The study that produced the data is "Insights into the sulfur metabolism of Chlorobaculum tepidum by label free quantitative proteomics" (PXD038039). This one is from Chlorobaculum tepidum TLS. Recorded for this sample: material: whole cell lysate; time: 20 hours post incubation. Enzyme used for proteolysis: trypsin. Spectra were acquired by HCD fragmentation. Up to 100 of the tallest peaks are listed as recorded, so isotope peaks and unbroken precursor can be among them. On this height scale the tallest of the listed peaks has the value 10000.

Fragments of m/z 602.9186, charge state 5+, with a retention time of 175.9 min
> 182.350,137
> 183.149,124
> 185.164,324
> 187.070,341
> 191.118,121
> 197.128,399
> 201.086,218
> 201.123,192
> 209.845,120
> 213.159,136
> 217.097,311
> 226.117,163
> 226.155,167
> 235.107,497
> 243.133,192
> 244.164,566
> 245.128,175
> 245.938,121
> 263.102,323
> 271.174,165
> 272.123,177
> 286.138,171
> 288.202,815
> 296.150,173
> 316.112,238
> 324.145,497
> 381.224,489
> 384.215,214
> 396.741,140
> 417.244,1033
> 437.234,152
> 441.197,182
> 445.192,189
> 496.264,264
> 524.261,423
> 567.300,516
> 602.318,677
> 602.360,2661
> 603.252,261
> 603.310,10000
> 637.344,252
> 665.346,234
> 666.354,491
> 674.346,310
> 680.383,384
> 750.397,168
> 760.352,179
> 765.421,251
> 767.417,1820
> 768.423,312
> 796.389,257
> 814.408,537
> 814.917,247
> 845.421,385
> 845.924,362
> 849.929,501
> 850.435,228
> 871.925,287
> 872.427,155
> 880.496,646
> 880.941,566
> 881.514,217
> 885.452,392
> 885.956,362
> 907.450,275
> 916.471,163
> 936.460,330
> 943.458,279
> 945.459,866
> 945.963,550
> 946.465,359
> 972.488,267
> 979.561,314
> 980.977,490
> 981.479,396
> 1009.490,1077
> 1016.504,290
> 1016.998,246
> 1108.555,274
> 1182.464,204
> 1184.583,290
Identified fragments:
- y(2) +PK, 244.16
- y(3) +H, 381.22
- y(3)^2, 191.12
- y(4) +W, 567.30
- y(5) +L, 680.38
- y(6) +S, 767.42
- y(6)^2, 384.22
- y(7) +I, 880.50
- y(8) +V, 979.56
- b(2) +FD, 263.10
- b(16)^2, 845.42
- b(17)^2 +A, 880.94
- b(18)^2 +E, 945.46
- b(19)^2 +A, 980.98
- b(20)^2 +A, 1016.50
- y(2)-H2O, 226.16
- y(6)-NH3, 750.40
- b(7)-NH3, 760.35
- b(17)-H2O^2, 871.93
- b(18)-H2O^2, 936.46
- a(2), 235.11
- int(VI-CO), 185.16
- int(AE), 201.09
- int(IS), 201.12
- int(VI), 213.16
- int(GDV), 272.12
- int(DVA), 286.14
- int(WH-CO), 296.15
- int(WH), 324.15
- int(SLWH), 524.26
- y(6) isotope, 768.42
- b(16)^2 isotope, 845.92
- b(17)-H2O^2 isotope, 872.43
- b(18)^2 isotope, 945.96
- b(18)^2 2nd isotope, 946.47
- b(19)^2 isotope, 981.48
- b(20)^2 isotope, 1017.00
Putative peptide: FDTGDKISGLIDRGDVAEAAVISLWHPK - probable, 90%
Formula: C135H212N36O42 | Calculated mass: 3009.5560 Da | Precursor error: +0.2 ppm | Explained intensity: 36% | Bonds covered: 12 of 27 | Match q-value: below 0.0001 | Source protein: NAD(P)-binding domain-containing protein (CT1076, Q8KDH4) | Position in protein: 178-205 | Taxon: Chlorobaculum tepidum | Residues the ladder does not order: F1-D2, T3-V16, P27-K28